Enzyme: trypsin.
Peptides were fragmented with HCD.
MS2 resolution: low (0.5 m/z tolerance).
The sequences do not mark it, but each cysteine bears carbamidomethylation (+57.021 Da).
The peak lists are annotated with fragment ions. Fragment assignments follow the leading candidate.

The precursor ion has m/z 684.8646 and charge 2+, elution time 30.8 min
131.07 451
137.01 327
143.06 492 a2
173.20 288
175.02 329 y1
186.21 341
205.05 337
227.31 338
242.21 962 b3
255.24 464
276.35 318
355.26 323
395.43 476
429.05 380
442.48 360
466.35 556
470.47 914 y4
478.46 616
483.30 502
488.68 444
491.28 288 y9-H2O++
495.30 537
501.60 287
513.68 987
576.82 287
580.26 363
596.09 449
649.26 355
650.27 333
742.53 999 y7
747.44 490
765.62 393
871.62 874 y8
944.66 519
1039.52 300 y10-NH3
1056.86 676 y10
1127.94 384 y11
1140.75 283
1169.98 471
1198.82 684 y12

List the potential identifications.
AVAAGQENSAPVVR
Estimated probability: 99%

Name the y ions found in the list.
y1, y4, y7, y8, y10, y11 and y12.

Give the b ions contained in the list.
b3.

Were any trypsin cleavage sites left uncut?
No.

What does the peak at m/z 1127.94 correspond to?
You are looking at y11 at m/z 1127.94, which corresponds to the last 11 residues (AGQENSAPVVR), charge 1+.